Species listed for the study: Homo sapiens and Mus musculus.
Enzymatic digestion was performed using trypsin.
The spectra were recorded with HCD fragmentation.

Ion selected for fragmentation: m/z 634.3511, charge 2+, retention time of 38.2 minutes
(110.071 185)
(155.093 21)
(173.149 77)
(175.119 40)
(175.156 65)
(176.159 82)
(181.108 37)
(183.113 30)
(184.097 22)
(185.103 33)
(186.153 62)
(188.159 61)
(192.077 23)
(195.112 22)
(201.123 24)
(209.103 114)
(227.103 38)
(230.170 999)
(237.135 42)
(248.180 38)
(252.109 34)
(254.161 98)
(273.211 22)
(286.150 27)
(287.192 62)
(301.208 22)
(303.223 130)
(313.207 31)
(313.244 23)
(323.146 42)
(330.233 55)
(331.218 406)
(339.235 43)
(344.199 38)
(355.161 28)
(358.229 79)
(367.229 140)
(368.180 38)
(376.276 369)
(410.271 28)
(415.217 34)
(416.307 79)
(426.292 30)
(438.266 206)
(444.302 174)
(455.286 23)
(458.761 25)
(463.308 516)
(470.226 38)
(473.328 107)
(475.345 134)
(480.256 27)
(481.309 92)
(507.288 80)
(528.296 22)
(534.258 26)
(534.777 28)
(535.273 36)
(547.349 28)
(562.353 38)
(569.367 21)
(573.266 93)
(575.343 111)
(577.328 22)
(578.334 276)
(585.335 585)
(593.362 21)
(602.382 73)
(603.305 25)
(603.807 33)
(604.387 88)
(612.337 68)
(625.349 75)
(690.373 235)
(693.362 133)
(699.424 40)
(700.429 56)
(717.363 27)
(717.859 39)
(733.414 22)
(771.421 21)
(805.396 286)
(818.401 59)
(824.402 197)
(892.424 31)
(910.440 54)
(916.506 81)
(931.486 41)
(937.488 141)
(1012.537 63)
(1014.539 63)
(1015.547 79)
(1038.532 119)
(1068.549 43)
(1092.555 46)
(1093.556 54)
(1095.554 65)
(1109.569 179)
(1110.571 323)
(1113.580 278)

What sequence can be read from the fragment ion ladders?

The neutral mass calculated from the precursor m/z 634.3511 and charge 2+ is 1266.688 Da.

The y-ion series, read from the C-terminus, with a start of 19.018 (water plus a proton):
y1 376.276: +357.258 = K(+229.16)
y2 463.308: +87.032 = S
y3 578.334: +115.026 = D
y4 693.362: +115.028 = D
y5 824.402: +131.040 = M
y6 937.488: +113.086 = L/I
Spacing between the final y ion and MH+: 330.21 = T with the terminal +229.16

The b ions, taken from the N-terminus, build up from a proton (1.007):
b1 331.218: +330.211 = T with the terminal +229.16
b2 444.302: +113.084 = L/I
b3 575.343: +131.041 = M
b4 690.373: +115.030 = D
b5 805.396: +115.023 = D
b6 892.424: +87.028 = S
Mass difference, last b ion to MH+ minus H2O: 357.26 = K(+229.16)

The peptide assignment is [+229.1629]-TIMDDSK[+229.1629], for which the calculated mass is 1266.690 Da. Caveat: nothing in these steps tells L from I.

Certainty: secure
Fragment matches: cleaved tag at 230.170 | y2 at 463.308 | b1 at 331.218 | y1 at 376.276 | b5 at 805.396 | y3 at 578.334 | b4 at 690.373 | y5 at 824.402 | b2 at 444.302 | y6 at 937.488 | y4 at 693.362 | a1 at 303.223 | b3 at 575.343 | a2 at 416.307 | precursor-H2O++ at 625.349 | b6 at 892.424 | b2-H2O at 426.292 | a3 at 547.349